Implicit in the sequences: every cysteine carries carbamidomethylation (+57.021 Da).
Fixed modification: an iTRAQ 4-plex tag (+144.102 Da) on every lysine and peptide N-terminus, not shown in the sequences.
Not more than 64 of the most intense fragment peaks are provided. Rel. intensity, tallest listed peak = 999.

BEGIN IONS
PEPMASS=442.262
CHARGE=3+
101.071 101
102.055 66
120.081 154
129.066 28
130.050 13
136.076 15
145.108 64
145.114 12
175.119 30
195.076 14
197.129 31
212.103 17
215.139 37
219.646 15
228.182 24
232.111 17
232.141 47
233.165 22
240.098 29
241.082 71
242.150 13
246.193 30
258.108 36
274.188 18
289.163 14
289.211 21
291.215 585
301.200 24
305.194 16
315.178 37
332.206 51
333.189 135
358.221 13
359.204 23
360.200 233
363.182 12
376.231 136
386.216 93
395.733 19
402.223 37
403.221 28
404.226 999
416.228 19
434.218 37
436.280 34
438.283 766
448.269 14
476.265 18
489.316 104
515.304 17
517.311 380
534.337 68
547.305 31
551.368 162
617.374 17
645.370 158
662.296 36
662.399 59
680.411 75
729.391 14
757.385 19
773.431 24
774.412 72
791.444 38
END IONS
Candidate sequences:
#1 STAIQELFK (prob. 0.99)
Mods: only the fixed ones; Chemical formula: C55[13C]6H101N13[15N]2O17; Calculated monoisotopic mass: 1323.7642 Da; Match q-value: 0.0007; Measured neutral mass: 1323.764 Da; Termini: one end was not made by the enzyme
Explained peaks: 101.07 = imm(Q); 102.06 = imm(E); 120.08 = imm(F); 145.11 = cleaved tag; 219.65 = y2^2; 232.14 = b1; 240.10 = internal QE-H2O; 242.15 = internal IQ; 258.11 = internal QE; 274.19 = y1-NH3; 291.22 = y1; 305.19 = a2; 315.18 = b2-H2O; 333.19 = b2; 376.23 = a3; 386.22 = b3-H2O; 395.73 = y5-H2O^2; 404.23 = b3; 438.28 = y2; 489.32 = a4; 517.31 = b4; 534.34 = y3-NH3; 551.37 = y3; 617.37 = a5; 645.37 = b5; 662.40 = y4-H2O; 680.41 = y4; 757.39 = b6-NH3; 774.41 = b6; 791.44 = y5-NH3

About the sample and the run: Species of origin: Mus musculus. The sample: material: sperm; itraq mix: Cmtm4 knockout and wild type. Protein cleavage by trypsin. Instrument = Q Exactive.